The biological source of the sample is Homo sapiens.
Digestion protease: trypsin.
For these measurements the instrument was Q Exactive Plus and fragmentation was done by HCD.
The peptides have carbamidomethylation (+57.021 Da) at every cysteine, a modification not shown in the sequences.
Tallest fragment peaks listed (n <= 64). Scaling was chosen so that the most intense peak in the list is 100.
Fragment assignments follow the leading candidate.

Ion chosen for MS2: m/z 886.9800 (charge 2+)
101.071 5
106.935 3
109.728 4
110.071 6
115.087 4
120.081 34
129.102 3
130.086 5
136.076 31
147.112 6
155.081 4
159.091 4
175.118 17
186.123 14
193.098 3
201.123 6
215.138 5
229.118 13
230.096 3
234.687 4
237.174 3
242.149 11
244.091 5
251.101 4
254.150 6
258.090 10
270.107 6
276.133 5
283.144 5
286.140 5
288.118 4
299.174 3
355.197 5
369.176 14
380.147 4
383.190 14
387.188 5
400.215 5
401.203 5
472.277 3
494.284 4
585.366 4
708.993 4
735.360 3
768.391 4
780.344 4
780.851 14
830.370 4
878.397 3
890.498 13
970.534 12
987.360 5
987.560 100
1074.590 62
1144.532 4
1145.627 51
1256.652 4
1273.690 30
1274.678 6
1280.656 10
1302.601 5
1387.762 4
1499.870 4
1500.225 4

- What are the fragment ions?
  {"y1 +R": 175.118, "y8": 890.498, "y9 +P": 987.560, "y9²⁺": 494.284, "y10 +S": 1074.590, "y11 +A": 1145.627, "y12 +Q": 1273.690, "b2 +VE": 229.118, "b3 +G": 286.140, "b4 +T": 387.188, "y9-NH3": 970.534, "y12-NH3": 1256.652, "b4-H2O": 369.176, "b8-H2O": 768.391, "a2": 201.123, "internal-PG": 155.081, "internal-TL": 215.138, "internal-LQ": 242.149, "internal-EGT-H2O": 270.107, "internal-EGT": 288.118, "internal-GTLQ": 400.215, "internal-EGTL": 401.203, "immonium Q": 101.071, "immonium Y": 136.076}

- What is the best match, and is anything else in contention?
  VEGTLQASPPGYLTALR 99%

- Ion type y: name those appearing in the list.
  y1, y8, y9, y10, y11 and y12.

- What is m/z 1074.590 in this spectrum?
  The ion y10 gives the peak at m/z 1074.590; it corresponds to the last 10 residues (SPPGYLTALR), charge 1+.

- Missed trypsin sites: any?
  There are none.